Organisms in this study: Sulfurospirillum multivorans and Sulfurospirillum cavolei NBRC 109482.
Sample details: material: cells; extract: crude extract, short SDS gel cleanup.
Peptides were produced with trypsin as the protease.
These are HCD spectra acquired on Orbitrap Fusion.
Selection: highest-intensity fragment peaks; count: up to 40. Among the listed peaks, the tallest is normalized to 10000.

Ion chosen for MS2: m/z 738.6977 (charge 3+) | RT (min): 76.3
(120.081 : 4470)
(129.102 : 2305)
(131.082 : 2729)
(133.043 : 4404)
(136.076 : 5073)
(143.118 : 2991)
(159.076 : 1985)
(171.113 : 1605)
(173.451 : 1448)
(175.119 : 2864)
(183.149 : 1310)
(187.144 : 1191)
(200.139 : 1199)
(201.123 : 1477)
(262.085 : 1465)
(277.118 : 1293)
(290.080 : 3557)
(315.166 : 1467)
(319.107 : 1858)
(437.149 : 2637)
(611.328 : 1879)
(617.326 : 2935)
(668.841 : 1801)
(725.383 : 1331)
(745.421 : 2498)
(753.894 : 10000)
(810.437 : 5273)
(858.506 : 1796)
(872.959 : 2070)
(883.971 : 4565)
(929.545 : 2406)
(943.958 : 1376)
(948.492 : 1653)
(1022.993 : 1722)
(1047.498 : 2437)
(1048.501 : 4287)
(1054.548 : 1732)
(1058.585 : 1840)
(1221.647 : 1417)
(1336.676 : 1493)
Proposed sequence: SAC(cam)EFLGLDYEALKAELER (confidence 99%)
Modifications: carbamidomethylation on C3
Chemical formula: C97H152N24O33S
Neutral mass: 2213.071 Da
Residues whose order the peaks leave open: S1-A2, A15-E18
Peaks accounted for:
753.894 y(13)++
810.437 y(14)++
136.076 imm Y
883.971 y(15)++
120.081 imm F
133.043 imm C(cam)
290.080 internal C(cam)E
143.118 internal LG-CO
617.326 y(5)
175.119 y(1)
131.082 a(2)
437.149 internal C(cam)EF
745.421 y(6)
929.545 y(8)
159.076 b(2)
611.328 y(10)++
319.107 b(3)
1058.585 y(9)
668.841 y(11)++
858.506 y(7)
948.492 y(16)++
171.113 internal LG
1336.676 y(11)
262.085 internal C(cam)E-CO
1221.647 y(10)
725.383 y(12)++
277.118 internal EF
200.139 internal KA